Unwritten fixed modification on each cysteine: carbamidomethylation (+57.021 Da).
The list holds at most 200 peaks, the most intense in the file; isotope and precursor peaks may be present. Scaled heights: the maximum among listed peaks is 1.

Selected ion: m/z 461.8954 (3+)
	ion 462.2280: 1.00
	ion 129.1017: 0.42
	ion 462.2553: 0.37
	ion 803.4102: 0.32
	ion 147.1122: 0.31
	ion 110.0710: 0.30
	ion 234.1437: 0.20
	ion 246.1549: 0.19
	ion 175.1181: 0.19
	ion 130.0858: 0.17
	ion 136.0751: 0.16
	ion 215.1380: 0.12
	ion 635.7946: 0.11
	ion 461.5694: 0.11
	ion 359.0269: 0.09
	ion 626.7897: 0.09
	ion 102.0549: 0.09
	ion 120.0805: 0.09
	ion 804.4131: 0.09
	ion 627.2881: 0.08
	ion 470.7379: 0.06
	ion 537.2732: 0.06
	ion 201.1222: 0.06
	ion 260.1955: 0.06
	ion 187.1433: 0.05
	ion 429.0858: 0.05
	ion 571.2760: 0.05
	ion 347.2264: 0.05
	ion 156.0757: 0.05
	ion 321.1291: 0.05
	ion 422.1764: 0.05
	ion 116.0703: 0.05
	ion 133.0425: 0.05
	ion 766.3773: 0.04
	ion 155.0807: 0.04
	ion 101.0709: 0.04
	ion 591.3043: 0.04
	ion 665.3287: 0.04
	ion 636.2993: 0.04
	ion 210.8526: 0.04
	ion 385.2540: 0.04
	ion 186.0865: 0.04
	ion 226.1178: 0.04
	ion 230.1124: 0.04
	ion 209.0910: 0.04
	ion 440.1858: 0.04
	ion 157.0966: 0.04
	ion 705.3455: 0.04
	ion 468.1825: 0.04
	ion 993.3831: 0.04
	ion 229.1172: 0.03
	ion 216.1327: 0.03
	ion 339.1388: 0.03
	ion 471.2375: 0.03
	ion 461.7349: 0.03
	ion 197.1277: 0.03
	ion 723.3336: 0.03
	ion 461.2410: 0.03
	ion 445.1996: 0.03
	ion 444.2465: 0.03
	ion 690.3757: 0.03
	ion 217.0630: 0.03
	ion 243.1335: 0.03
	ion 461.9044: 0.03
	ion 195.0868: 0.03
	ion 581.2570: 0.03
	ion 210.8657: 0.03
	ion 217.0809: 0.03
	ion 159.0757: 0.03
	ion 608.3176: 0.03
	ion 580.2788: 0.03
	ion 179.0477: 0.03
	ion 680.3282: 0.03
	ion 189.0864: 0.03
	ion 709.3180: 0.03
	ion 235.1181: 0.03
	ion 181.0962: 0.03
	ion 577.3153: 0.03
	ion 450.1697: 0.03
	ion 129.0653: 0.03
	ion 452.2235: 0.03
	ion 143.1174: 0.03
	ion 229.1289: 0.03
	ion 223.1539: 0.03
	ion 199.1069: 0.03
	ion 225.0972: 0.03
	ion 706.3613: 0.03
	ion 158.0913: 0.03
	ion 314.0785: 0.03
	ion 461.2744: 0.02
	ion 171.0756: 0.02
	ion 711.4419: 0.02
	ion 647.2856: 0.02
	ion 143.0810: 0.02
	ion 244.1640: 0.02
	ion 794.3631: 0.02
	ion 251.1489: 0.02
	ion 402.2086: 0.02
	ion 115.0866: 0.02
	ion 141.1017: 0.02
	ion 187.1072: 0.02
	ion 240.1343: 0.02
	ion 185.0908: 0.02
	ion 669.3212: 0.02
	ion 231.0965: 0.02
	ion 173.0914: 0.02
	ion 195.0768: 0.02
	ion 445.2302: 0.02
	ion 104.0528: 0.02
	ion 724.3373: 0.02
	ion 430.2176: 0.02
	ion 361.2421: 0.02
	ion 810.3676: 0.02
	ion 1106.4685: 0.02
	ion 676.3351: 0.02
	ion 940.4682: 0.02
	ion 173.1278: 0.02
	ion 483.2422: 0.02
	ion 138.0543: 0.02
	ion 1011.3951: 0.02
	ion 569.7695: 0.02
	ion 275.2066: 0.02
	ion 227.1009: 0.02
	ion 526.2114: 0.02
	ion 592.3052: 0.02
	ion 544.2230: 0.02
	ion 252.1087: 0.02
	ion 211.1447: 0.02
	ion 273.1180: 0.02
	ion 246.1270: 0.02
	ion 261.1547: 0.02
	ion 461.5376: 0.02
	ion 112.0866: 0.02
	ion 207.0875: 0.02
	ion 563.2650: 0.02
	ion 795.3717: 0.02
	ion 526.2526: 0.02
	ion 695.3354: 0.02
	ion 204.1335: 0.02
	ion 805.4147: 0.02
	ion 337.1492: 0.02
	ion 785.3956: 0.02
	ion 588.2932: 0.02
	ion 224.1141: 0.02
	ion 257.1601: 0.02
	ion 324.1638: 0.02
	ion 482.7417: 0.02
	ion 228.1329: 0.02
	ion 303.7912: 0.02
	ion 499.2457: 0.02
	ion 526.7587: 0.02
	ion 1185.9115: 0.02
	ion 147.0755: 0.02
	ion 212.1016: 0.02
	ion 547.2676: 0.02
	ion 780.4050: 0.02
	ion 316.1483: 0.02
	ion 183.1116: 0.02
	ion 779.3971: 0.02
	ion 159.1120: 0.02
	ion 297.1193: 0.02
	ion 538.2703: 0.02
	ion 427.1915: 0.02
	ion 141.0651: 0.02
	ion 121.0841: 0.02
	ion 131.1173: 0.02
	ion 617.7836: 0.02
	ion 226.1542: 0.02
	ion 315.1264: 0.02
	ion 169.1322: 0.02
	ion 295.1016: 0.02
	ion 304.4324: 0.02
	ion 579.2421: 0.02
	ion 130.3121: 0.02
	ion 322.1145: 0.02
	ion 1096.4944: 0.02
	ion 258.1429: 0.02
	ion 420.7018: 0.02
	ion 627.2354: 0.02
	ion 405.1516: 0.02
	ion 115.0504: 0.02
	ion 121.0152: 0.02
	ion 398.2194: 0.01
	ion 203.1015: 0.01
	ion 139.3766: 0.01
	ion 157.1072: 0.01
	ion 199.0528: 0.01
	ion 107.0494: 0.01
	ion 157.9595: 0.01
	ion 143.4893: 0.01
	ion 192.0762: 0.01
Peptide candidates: {"IESNHPESETIK": 0.99}
PTMs: none
Elemental formula: C58H94N16O23
Monoisotopic mass: 1382.6678 Da
Error: -2.5 ppm
Matched intensity: 30%
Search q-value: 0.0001
Protein: Spectrin beta chain (LOC116290061, A0A6P8HCV3)
Precursor neutral mass: 1382.664 Da
Ion assignments: 102.0549: Imm-E; 110.0710: Imm-H; 129.1017: y1-H2O; 130.0858: y1-NH3; 147.1122: y1; 215.1380: a2; 243.1335: b2; 260.1955: y2; 321.1291: internal-SNH-H2O; 339.1388: internal-SNH; 361.2421: y3; 402.2086: y7++; 468.1825: internal-ESNH; 470.7379: y8++; 471.2375: y8++ iso1; 544.2230: internal-PESET; 571.2760: y10++; 577.3153: y5; 626.7897: y11-H2O++; 627.2881: y11-H2O++ iso1; 635.7946: y11++; 636.2993: y11++ iso1; 706.3613: y6; 785.3956: y7-H2O; 803.4102: y7; 804.4131: y7 iso1; 805.4147: y7 iso2; 940.4682: y8; 1106.4685: b10-H2O

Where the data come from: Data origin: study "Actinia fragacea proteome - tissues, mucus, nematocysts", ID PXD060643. Organism: Actinia fragacea. The sample: extract: SDT buffer protein extract, trypsin digest. Protein cleavage by trypsin. Instrument and fragmentation method: Q Exactive HF, HCD.